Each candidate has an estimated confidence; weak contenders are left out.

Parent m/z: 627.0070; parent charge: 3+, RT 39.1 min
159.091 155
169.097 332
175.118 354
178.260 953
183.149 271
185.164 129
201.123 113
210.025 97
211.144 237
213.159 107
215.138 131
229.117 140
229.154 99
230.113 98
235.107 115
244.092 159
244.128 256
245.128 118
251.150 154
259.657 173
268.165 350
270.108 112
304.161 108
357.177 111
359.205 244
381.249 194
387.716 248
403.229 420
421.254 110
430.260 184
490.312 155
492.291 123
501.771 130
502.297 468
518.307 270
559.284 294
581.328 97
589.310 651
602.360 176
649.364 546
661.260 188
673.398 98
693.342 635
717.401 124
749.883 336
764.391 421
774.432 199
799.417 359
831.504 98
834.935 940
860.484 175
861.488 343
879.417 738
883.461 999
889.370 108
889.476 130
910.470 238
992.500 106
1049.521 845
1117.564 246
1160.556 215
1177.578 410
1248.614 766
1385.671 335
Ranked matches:
1. IPAVLHAQGLDDFVVER	99%
Elemental formula: C85H135N23O25
Calculated mass: 1877.9999 Da
Backbone bonds with an ion: 16 of 16
Fragment ions: 169.097 int PA; 175.118 y1; 183.149 a2; 185.164 int VL-CO; 201.123 int LD-CO; 211.144 b2; 213.159 int VL; 229.117 int LD; 251.150 int LH; 268.165 int PAV; 304.161 y2; 381.249 b4; 403.229 y3; 421.254 int AVLH; 492.291 b10-NH3(2+); 502.297 y4; 518.307 int PAVLH; 589.310 y16(3+); 649.364 y5; 693.342 y12(2+); 749.883 y13(2+); 764.391 y6; 799.417 y14(2+); 834.935 y15(2+); 879.417 y7; 883.461 y16(2+); 992.500 y8; 1049.521 y9; 1160.556 y10-NH3; 1177.578 y10; 1248.614 y11; 1385.671 y12

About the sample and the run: Digested with trypsin. Acquisition: HCD on Orbitrap Fusion Lumos.